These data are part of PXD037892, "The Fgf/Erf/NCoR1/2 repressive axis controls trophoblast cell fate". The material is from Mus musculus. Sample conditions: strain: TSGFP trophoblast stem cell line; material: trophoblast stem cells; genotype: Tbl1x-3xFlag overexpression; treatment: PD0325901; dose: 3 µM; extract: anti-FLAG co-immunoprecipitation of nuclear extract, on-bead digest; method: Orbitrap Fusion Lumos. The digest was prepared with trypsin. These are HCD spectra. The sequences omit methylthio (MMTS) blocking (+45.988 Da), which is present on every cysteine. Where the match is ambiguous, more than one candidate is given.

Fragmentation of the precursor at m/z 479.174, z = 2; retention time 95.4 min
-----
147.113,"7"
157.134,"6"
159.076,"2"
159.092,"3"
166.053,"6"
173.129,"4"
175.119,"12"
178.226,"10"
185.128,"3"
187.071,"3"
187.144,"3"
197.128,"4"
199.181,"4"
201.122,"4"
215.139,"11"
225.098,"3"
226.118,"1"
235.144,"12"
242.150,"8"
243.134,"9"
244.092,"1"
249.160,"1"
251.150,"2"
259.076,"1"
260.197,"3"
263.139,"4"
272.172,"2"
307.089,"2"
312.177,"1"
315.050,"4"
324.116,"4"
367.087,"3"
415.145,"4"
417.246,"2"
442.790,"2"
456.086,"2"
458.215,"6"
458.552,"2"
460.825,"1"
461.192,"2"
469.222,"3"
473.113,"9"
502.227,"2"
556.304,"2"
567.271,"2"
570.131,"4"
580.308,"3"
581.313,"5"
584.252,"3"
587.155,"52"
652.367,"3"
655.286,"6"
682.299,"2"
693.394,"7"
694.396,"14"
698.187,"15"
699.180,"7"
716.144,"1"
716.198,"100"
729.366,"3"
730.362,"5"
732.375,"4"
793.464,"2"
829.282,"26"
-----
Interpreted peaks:
y1: 175.119
y2: 324.116
y3: 473.113
y4: 587.155
y5: 716.198
y6: 829.282
y6^2+: 415.145
b3: 242.150
y2-17: 307.089
y3-17: 456.086
y4-17: 570.131
y5-18: 698.187
AI-28 internal: 157.134
AI internal: 185.128
IE-28 internal: 215.139
IE internal: 243.134
EN internal: 244.092
Putative peptide: GAIENCCR - near certain, 99%
Mods: only the fixed ones
Backbone bonds with an ion: 6 of 7
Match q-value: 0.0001
From protein: Insulin-like growth factor 2 mRNA-binding protein 1 (Igf2bp1, O88477)
Observed mass: 956.333 Da
Residues whose order the peaks leave open: G1-A2